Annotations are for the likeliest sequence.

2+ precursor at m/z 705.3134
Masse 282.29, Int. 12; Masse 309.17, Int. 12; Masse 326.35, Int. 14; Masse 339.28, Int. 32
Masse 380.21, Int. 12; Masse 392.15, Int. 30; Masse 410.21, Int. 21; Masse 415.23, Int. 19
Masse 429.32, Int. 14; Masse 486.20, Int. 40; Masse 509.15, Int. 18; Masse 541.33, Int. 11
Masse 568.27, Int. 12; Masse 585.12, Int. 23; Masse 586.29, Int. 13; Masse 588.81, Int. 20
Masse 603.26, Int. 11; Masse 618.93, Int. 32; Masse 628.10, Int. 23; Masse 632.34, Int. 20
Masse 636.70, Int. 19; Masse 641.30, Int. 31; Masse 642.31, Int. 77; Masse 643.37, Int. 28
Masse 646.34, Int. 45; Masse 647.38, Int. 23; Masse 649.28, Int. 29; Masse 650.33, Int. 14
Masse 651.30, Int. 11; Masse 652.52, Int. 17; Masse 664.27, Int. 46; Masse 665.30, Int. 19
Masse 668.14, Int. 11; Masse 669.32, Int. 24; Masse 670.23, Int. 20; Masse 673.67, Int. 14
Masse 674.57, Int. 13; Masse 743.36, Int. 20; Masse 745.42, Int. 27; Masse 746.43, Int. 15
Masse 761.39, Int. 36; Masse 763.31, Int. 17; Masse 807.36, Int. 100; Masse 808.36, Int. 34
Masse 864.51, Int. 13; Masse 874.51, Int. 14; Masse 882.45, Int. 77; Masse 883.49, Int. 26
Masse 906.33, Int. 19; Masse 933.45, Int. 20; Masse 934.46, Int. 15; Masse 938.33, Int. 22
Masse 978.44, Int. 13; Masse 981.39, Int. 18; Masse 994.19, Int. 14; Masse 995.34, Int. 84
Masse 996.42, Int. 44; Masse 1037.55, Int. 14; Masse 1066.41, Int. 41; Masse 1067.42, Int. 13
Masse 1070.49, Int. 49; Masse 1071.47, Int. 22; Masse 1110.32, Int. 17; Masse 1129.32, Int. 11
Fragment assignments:
ion	m/z
y2+	282.29
b5+	415.23
y3+	429.32
y4+	486.20
b7-H2O+	585.12
b7+	603.26
y12++	641.30
y5+	649.28
y5+ 13C	650.33
b9-H2O+	743.36
b9+	761.39
y7+	807.36
y7+ 13C	808.36
b10-H2O+	906.33
y8+	938.33
b11+	981.39
y9+	995.34
y9+ 13C	996.42
y10+	1066.41
y10+ 13C	1067.42
b12-H2O+	1110.32
What it could be:
1. GASQAGMTGYGM[+15.9949]PR[+10.0083] | 98%
Modifications: oxidation on M12 and a heavy SILAC label on R14; Calculated monoisotopic mass: 1408.6103 Da; Error: +1.4 ppm; Explained intensity: 39%; Bond coverage: 9 of 13; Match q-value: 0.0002; Observed mass: 1408.612 Da

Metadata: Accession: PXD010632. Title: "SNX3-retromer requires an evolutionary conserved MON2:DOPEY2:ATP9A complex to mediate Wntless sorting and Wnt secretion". The sample comes from Homo sapiens. Experimental condition: strain: RPE-1; material: cell lysate; extract: GFP nanotrap immunoprecipitation; silac channels: GFP (light), GFP-SNX3 (medium), GFP-SNX12 (heavy). Digested with trypsin. Mass spectrometer: LTQ Orbitrap Velos. Fragmentation method: CID. Low-resolution MS/MS; allow 0.5 m/z on fragment masses.